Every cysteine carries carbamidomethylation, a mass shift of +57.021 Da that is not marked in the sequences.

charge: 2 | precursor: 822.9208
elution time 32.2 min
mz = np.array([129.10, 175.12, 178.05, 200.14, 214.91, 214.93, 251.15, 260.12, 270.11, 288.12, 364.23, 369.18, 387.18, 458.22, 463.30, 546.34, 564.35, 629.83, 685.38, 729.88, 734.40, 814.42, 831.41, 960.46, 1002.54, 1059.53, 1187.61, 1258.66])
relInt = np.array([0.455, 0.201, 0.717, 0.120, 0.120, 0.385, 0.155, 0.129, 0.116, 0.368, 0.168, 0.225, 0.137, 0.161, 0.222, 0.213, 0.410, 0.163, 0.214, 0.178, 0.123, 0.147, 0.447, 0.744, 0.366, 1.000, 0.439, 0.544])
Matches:
- ADTVAKVQ[Deamidated]GVEFSHR, probability 99%
PTMs: deamidation on Q8
Elemental formula: C71H113N21O24
Precursor mass error: +0.2 ppm
Share of listed intensity explained: 62%
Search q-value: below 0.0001
Protein match: Apolipoprotein B-100 (APOB, P04114)
Organism: Homo sapiens
Neutral mass: 1643.827 Da
Fragment annotation: 175.12 = y1, 200.14 = internal-AK, 260.12 = a3, 270.11 = b3-H2O, 288.12 = b3, 369.18 = b4-H2O, 387.18 = b4, 458.22 = b5, 629.83 = y11(2+), 685.38 = b7, 729.88 = y13(2+), 814.42 = b8, 831.41 = y7, 960.46 = y8, 1059.53 = y9, 1187.61 = y10, 1258.66 = y11

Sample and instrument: Derived from Homo sapiens. The sample: material: depleted plasma; treatment: adalimumab; clinical group: axial spondyloarthritis, responder. The protease here was trypsin. The instrument in this experiment was Q Exactive HF.